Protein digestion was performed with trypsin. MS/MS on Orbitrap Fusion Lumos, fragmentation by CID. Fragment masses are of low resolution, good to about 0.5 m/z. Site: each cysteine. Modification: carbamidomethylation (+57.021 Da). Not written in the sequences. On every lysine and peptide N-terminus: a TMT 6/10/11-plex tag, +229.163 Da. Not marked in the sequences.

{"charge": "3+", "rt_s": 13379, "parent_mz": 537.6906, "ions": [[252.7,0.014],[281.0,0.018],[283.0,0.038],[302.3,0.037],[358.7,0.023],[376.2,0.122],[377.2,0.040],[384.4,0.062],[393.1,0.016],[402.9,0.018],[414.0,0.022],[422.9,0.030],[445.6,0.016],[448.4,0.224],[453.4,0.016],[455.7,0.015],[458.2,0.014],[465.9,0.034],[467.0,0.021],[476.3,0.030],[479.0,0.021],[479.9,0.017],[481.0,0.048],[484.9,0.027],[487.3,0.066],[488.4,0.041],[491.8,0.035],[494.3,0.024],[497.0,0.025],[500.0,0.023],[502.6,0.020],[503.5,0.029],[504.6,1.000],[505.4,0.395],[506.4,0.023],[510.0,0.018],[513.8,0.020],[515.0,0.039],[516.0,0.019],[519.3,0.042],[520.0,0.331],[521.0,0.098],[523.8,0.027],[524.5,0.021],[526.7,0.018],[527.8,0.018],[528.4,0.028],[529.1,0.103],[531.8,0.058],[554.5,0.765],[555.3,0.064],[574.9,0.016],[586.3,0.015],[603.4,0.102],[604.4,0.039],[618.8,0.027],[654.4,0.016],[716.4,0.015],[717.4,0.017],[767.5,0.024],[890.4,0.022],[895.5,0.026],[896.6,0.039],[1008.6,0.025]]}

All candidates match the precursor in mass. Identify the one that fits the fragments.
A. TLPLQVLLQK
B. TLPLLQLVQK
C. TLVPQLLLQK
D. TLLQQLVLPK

Option B: TLPLLQLVQK. How many b and y ions does each candidate match? 5 for A, 13 for B, 3 for C and 3 for D.

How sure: confident
Peak identities: y2 or b7^2 = 504.6, b8^2 = 554.5, b6^2 = 448.4, y1 = 376.2, y3 = 603.4, y2-NH3 = 487.3, b5^2 = 384.4, y1 iso1 = 377.2, y3 iso1 = 604.4, y5^2 = 422.9, b6 = 895.5, b7 = 1008.6, b5 = 767.5